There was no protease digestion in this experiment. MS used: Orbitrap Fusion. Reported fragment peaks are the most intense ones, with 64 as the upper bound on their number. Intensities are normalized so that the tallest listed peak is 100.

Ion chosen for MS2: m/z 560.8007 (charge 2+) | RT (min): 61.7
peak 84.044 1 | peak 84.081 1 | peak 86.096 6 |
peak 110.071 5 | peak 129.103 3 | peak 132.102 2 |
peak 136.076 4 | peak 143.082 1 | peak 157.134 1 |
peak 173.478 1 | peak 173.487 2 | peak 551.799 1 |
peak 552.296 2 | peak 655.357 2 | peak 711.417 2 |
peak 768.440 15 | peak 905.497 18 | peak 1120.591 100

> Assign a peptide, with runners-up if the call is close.
NTHGFRIYL
How sure: 0.99
Not ruled out: none found

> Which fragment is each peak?
132.102 [y1]; 711.417 [y5]; 768.440 [y6]; 905.497 [y7]; 551.799 [p-H2O^2+]; 552.296 [p-NH3^2+]; 1120.591 [p]; 86.096 [L/I immonium]; 110.071 [H immonium]; 136.076 [Y immonium]

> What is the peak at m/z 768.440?
m/z 768.440: y6, the last 6 residues (GFRIYL), charge 1+.